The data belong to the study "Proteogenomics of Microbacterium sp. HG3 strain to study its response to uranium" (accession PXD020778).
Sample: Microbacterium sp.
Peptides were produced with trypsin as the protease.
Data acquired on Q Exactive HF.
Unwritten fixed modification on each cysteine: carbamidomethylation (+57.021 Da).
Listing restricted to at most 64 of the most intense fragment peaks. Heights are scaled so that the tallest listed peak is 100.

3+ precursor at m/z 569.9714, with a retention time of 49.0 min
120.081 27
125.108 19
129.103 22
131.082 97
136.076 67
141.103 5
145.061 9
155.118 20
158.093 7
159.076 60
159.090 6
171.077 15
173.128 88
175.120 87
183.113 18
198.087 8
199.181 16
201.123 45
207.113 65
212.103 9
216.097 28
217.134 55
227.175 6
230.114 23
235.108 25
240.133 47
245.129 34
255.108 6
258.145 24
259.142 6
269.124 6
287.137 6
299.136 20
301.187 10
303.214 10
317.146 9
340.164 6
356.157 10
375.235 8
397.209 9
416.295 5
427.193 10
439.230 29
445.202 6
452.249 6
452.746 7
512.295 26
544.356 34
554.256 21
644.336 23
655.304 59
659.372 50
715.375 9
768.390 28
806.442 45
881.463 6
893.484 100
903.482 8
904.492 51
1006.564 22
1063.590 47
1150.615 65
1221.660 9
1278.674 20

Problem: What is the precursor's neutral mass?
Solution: The neutral mass is 1706.892 Da, from (m/z − 1.00728) × 3.

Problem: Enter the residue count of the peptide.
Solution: A total of 17 residues.

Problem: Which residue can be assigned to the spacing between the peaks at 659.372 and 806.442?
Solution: With a residue mass of 147.068, phenylalanine (F) matches the gap of 147.070.

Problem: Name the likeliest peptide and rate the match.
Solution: LSGATGASGLSFDQLKR, very high, 99%

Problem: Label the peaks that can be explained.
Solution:
imm. F: 120.081
internal-TG-CO: 131.082
internal-SG: 145.061
y1-NH3: 158.093
internal-TG: 159.076
a2: 173.128
y1: 175.120
b2-H2O: 183.113
internal-SGA-H2O: 198.087
b2: 201.123
internal-SF-CO: 207.113
internal-GAT-H2O: 212.103
internal-SGA: 216.097
internal-GAT: 230.114
internal-SF: 235.108
b3-H2O: 240.133
b3: 258.145
internal-GATG: 287.137
y2: 303.214
internal-SGAT: 317.146
y3: 416.295
y4: 544.356
y5: 659.372
y6: 806.442
y7: 893.484
y8: 1006.564
y9: 1063.590
y10: 1150.615
y11: 1221.660
y12: 1278.674